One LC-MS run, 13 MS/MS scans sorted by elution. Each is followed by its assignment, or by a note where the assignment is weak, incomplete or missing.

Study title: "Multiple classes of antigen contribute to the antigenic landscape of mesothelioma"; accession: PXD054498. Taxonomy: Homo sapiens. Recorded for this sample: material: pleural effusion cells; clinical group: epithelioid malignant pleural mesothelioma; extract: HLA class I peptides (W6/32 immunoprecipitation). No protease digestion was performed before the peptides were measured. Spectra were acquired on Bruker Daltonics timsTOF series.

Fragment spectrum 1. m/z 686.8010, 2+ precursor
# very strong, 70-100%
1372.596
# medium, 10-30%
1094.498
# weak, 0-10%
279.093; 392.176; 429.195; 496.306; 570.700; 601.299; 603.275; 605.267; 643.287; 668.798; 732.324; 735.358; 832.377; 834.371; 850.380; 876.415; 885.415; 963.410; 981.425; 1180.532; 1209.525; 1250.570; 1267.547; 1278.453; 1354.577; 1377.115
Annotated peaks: 735.358 = y_7, 850.380 = y_8, 981.425 = y_9, 1094.498 = y_10, 1209.525 = y_11, 605.267 = y_11^2, 279.093 = b_2, 392.176 = b_3, 1180.532 = b_10, 1267.547 = b_11, 832.377 = y_8-H2O, 963.410 = y_9-H2O, 1372.596 = precursor
Peptide call: YDLMDNKDKGSS (almost certain)
Mods: none; Backbone bonds with an ion: 7 of 11; Protein: Extended synaptotagmin-1 (ESYT1, Q9BSJ8); Organism: Homo sapiens

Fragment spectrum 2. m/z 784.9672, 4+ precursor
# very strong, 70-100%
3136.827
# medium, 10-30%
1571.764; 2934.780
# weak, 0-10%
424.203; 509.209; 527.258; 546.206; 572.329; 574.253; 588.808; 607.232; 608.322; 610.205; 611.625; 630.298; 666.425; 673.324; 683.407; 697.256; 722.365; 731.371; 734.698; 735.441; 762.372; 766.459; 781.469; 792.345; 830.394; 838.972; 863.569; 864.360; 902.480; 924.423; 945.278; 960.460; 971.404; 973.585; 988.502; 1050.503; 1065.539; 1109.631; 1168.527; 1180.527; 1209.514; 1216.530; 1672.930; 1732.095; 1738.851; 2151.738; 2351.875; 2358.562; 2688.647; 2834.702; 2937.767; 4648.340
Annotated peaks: none made
Peptide call: no confident match

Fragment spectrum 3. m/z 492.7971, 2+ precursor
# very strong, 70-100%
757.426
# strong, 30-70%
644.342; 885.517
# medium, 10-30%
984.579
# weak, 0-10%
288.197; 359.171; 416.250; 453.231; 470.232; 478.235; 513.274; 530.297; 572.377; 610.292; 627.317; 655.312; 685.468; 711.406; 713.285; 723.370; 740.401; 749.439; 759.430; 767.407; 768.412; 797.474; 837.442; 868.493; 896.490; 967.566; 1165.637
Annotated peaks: 288.197 = y_2, 416.250 = y_3, 530.297 = y_4, 644.342 = y_5, 757.426 = y_6, 885.517 = y_7, 513.274 = y_4-NH3, 627.317 = y_5-NH3, 740.401 = y_6-NH3, 868.493 = y_7-NH3, 984.579 = precursor, 470.232 = int INNQ
Peptide call: VKINNQLR (almost certain)
Mods: none; Backbone bonds with an ion: 6 of 7; Protein: DNA-directed RNA polymerase II subunit RPB1 (POLR2A, P24928); Organism: Homo sapiens

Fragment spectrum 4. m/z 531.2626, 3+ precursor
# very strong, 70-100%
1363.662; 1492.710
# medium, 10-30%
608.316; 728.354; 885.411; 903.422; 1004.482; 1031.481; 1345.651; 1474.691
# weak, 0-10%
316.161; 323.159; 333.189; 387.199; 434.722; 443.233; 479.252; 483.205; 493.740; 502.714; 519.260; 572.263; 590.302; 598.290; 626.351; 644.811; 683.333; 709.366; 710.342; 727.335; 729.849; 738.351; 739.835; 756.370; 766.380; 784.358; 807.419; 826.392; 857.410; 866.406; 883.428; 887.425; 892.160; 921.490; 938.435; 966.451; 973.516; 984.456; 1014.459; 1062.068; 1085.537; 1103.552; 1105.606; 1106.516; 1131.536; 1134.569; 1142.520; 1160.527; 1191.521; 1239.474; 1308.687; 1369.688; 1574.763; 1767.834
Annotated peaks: none made
Peptide call: not identified

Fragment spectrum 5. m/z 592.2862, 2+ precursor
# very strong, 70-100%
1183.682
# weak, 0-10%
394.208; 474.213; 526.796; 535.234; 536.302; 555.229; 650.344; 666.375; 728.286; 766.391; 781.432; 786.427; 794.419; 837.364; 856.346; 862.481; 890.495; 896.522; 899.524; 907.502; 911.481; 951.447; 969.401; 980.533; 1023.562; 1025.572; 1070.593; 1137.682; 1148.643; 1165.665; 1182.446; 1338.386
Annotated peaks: 536.302 = y_4, 907.502 = y_7, 890.495 = y_7-NH3
Peptide call: EM(+15.99)RNTLEKF (more likely than not)

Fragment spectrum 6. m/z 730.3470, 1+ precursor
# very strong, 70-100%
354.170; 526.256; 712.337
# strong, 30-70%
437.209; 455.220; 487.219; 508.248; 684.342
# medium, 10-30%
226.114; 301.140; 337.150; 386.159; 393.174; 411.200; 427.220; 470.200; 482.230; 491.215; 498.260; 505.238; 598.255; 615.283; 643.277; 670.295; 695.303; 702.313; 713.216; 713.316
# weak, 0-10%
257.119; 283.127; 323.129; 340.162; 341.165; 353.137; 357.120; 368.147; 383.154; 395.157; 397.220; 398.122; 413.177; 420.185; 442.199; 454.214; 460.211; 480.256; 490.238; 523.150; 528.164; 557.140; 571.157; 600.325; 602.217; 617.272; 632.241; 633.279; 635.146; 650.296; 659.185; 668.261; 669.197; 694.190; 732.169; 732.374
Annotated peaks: 505.238 = y_5, 633.279 = y_7, 226.114 = b_3, 283.127 = b_4, 354.170 = b_5, 455.220 = b_6, 526.256 = b_7, 487.219 = y_5-H2O, 615.283 = y_7-H2O, 437.209 = b_6-H2O, 508.248 = b_7-H2O, 427.220 = a_6, 498.260 = a_7, 712.337 = precursor-H2O, 713.316 = precursor-NH3, 257.119 = int AGGA
Peptide call: PAGGATAW (highly likely)
Mods: none; Backbone bonds with an ion: 6 of 7; Protein: Clathrin coat assembly protein AP180 (SNAP91, O60641); Organism: Homo sapiens

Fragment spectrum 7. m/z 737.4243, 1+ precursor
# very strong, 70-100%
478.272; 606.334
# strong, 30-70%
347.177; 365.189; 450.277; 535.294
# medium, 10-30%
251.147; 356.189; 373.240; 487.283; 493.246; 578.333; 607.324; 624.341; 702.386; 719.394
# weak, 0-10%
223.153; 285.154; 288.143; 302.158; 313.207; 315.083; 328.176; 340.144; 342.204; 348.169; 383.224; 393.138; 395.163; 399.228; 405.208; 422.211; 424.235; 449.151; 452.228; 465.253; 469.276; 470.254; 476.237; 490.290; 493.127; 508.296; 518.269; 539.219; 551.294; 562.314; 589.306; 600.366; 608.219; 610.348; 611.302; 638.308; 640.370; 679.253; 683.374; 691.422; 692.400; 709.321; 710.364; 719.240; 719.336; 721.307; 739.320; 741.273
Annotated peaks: 373.240 = y_4, 487.283 = y_5, 600.366 = y_6, 251.147 = b_2, 365.189 = b_3, 478.272 = b_4, 535.294 = b_5, 606.334 = b_6, 470.254 = y_5-NH3, 518.269 = b_5-NH3, 589.306 = b_6-NH3, 223.153 = a_2, 450.277 = a_4, 578.333 = a_6, 285.154 = int NIG, 356.189 = int NIGA
Peptide call: HINIGAL (highly likely)
Mods: none; Backbone bonds with an ion: 6 of 6

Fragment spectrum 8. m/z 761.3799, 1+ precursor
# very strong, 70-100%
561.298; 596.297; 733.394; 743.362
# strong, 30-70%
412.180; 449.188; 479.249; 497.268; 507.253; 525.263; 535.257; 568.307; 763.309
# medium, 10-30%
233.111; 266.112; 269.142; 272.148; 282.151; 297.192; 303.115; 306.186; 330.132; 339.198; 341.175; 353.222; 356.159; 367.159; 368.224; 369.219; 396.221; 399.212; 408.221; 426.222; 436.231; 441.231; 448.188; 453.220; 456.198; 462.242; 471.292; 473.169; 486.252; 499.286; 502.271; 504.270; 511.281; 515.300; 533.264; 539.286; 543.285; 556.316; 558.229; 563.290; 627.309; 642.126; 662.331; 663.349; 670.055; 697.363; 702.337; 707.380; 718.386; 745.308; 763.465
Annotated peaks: 504.270 = y_5, 561.298 = y_6, 412.180 = b_5, 525.263 = b_6, 596.297 = b_7, 507.253 = b_6-H2O, 497.268 = a_6, 568.307 = a_7, 743.362 = precursor-H2O, 339.198 = int PGLA
Peptide call: AEGPGLAF (highly likely)
Mods: none; Backbone bonds with an ion: 5 of 7; Protein: Metal cation symporter ZIP8 (SLC39A8, Q9C0K1); Organism: Homo sapiens

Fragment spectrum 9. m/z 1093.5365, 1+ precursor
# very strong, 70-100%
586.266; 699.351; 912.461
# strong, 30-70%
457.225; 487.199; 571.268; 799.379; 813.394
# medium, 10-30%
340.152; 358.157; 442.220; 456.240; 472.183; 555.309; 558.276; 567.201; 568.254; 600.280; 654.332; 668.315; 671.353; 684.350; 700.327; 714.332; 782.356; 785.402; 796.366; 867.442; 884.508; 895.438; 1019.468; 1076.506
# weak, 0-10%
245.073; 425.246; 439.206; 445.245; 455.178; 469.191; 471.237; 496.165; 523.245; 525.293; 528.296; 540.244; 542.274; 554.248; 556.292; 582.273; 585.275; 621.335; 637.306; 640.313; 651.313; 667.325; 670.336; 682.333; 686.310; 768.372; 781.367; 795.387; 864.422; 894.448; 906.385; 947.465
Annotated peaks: 457.225 = b_4, 586.266 = b_5, 699.351 = b_6, 813.394 = b_7, 912.461 = b_8, 568.254 = b_5-H2O, 795.387 = b_7-H2O, 796.366 = b_7-NH3, 894.448 = b_8-H2O, 895.438 = b_8-NH3, 558.276 = a_5, 671.353 = a_6, 785.402 = a_7, 1076.506 = precursor-NH3, 245.073 = int DE, 340.152 = int LDE-H2O, 358.157 = int LDE, 456.240 = int ELNV, 471.237 = int LDEL
Peptide call: LDLDELNVY (highly likely)
Mods: none; Backbone bonds with an ion: 5 of 8; Protein: Nucleotidyltransferase MB21D2 (MB21D2, Q8IYB1); Organism: Homo sapiens

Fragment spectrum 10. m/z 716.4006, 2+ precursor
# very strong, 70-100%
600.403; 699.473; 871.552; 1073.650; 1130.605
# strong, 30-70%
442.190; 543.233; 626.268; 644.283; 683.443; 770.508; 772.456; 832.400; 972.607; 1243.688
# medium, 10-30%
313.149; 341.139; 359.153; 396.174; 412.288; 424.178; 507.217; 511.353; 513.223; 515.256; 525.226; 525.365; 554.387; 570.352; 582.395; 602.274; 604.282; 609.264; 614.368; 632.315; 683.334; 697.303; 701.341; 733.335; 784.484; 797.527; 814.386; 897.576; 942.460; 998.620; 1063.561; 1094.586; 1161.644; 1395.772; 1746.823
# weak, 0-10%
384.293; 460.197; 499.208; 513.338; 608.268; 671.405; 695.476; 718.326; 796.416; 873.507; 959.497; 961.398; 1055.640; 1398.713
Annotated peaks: 600.403 = y_6, 699.473 = y_7, 770.508 = y_8, 871.552 = y_9, 972.607 = y_10, 1073.650 = y_11, 359.153 = b_4, 460.197 = b_5, 733.335 = b_8, 832.400 = b_9, 1130.605 = b_12, 1243.688 = b_13, 1055.640 = y_11-H2O, 341.139 = b_4-H2O, 442.190 = b_5-H2O, 543.233 = b_6-H2O, 644.283 = b_7-H2O, 814.386 = b_9-H2O, 412.288 = int AVKI
Peptide call: (+42.01)-ASGTTTTAVKIGIIG (almost certain)
Mods: acetylation on the N-terminus; Backbone bonds with an ion: 8 of 14; Protein: S-methyl-5'-thioadenosine phosphorylase (MTAP, Q13126); Organism: Homo sapiens

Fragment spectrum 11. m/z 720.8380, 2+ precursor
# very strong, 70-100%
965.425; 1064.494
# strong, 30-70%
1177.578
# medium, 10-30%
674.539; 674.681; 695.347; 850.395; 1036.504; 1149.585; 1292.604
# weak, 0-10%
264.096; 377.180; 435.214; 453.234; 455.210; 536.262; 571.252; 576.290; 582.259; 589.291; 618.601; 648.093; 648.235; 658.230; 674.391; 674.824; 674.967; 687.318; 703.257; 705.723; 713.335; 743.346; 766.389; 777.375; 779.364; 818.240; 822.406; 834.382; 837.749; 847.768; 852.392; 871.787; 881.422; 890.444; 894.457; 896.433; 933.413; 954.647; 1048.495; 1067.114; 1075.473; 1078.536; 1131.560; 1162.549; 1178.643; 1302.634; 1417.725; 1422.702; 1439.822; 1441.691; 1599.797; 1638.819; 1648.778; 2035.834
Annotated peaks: 264.096 = y_2, 377.180 = y_3, 1162.549 = y_10, 435.214 = b_3, 536.262 = b_4, 779.364 = b_6, 850.395 = b_7, 965.425 = b_8, 1064.494 = b_9, 1177.578 = b_10, 589.291 = b_10^2, 1292.604 = y_11-NH3, 822.406 = a_7, 1036.504 = a_9, 1149.585 = a_10
Peptide call: MFRTWGADVINM (almost certain)
Mods: none; Backbone bonds with an ion: 8 of 11; Protein: S-methyl-5'-thioadenosine phosphorylase (MTAP, Q13126); Organism: Homo sapiens

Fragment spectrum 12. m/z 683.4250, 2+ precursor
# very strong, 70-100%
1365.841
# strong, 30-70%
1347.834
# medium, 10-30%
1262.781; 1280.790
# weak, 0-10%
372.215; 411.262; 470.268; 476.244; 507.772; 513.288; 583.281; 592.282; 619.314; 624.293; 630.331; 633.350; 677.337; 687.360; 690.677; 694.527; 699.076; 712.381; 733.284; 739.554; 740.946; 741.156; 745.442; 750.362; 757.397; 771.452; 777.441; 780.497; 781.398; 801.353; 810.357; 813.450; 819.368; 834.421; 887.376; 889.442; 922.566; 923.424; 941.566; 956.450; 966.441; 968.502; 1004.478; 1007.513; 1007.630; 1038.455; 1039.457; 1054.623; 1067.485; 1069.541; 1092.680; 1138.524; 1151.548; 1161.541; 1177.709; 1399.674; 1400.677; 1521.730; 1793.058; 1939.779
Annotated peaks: none made
Peptide call: no reliable match

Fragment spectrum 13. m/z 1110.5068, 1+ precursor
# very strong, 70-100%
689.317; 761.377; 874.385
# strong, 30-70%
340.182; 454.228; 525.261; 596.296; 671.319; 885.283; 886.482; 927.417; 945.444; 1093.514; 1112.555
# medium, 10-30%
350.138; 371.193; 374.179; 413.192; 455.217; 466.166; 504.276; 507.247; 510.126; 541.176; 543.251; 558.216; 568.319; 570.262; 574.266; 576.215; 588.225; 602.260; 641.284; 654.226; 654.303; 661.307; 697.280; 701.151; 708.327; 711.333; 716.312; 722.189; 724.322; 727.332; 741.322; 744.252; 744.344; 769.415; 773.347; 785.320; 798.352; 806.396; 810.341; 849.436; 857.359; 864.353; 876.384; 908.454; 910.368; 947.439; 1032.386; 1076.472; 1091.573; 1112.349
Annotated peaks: 761.377 = y_7, 908.454 = y_8, 350.138 = b_3, 576.215 = b_5, 689.317 = b_6, 874.385 = b_8, 945.444 = b_9, 744.344 = y_7-NH3, 558.216 = b_5-H2O, 671.319 = b_6-H2O, 785.320 = b_7-H2O, 857.359 = b_8-NH3, 927.417 = b_9-H2O, 1093.514 = precursor-NH3, 340.182 = int PEL, 454.228 = int PELN, 525.261 = int PELNA
Peptide call: DSFPELNAAF (highly likely)
Mods: none; Backbone bonds with an ion: 6 of 9; Protein: Probable E3 ubiquitin-protein ligase HECTD2 (HECTD2, Q5U5R9); Organism: Homo sapiens